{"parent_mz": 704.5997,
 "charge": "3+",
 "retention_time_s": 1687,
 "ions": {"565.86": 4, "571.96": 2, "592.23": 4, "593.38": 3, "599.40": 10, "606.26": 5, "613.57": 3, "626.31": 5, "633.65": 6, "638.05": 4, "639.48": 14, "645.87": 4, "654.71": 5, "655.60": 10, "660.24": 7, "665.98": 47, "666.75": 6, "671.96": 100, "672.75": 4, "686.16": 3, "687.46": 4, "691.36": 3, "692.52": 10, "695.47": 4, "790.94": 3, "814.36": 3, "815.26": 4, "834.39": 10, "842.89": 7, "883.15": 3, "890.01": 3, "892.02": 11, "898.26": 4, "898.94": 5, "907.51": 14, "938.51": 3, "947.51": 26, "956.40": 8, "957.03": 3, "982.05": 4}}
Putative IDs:
1. SLEDSNSQRLS[Phospho]DS[Phospho]DNER - fairly confident
PTMs: phosphorylation on S11 and phosphorylation on S13 | Elemental formula: C74H124N26O42P2 | Calculated mass: 2110.7842 Da | Precursor error: -3.3 ppm | Explained intensity: 47% | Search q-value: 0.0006 | Source protein: Testis expressed gene 16 (Tex16, F6Z198) | Position in protein: 264-280 | Species: Mus musculus | Neutral mass: 2110.777 Da | Residues the ladder does not order: S1-L2, S5-Q8, R9-S11, D12-R17
Labelled peaks:
ion	m/z
prec-H3PO4 3+	671.96
y15-H2O 2+	947.51
y15-H3PO4 2+	907.51
y14 2+	892.02
y13 2+	834.39
y15 2+	956.40
y9 2+	626.31
y6	815.26

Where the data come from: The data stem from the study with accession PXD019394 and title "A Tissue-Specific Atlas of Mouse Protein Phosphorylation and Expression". The analysed material came from Mus musculus. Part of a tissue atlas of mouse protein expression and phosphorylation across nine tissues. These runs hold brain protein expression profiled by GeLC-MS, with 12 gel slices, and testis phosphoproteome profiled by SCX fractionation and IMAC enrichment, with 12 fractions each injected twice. Experimental condition: run type: fraction series; material: testis; extract: phosphopeptides, SCX-IMAC enrichment; fraction: 6. Digestion protease: trypsin. The measurements used LTQ Orbitrap as the mass spectrometer and CID for fragmentation. Expect fragment mass errors of up to 0.5 m/z.